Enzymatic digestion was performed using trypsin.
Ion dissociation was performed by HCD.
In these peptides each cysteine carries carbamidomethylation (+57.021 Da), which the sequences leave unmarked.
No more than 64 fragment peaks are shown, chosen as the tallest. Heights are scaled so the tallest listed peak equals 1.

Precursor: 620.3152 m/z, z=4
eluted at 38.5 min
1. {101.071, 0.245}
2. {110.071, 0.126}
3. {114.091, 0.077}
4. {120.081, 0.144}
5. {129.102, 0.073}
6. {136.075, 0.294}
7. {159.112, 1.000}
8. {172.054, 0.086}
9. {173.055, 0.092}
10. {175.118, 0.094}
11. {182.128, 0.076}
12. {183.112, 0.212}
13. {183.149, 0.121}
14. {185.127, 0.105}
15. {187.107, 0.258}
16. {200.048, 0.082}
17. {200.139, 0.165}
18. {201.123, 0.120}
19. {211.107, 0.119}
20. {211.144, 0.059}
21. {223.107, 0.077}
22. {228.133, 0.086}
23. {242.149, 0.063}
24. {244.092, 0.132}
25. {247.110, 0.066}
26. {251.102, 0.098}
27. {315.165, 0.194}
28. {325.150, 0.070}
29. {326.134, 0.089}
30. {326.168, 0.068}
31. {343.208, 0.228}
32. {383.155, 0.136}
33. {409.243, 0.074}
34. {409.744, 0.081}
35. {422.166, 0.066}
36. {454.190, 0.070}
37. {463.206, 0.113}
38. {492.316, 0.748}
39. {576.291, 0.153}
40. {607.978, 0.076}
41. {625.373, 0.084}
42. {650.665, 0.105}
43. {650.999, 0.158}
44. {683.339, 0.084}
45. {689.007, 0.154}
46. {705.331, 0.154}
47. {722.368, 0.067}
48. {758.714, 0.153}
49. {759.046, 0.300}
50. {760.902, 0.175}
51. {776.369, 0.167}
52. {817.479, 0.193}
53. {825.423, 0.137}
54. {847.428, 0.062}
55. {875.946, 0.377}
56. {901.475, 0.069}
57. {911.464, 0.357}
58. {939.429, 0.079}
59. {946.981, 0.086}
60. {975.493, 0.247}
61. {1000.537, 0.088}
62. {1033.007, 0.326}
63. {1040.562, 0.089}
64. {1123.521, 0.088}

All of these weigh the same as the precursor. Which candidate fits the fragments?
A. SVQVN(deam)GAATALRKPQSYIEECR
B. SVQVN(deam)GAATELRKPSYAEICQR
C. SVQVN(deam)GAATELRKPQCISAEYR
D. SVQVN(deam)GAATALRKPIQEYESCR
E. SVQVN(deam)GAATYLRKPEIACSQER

The peptide is SVQVN(deam)GAATELRKPSYAEICQR (B). Count of matched b and y ions: 12 for A, 19 for B, 14 for C, 13 for D and 12 for E.

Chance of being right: 0.99
What each peak is:
- Q immonium, 101.071
- Y immonium, 136.075
- a2, 159.112
- int(N(deam)G), 173.055
- y1, 175.118
- b2, 187.107
- int(VQ-CO), 200.139
- int(SY-CO), 223.107
- int(VQ), 228.133
- int(N(deam)GA), 244.092
- int(SY), 251.102
- b3, 315.165
- y3, 463.206
- y4, 576.291
- y15^3, 607.978
- y17^3, 650.665
- y17^3 M+1, 650.999
- y18^3, 689.007
- y5, 705.331
- y12^2, 760.902
- y6, 776.369
- y13^2, 825.423
- y14^2, 875.946
- y15^2, 911.464
- y7, 939.429
- y16^2, 946.981
- y17^2, 975.493
- y18^2, 1033.007
- y9, 1123.521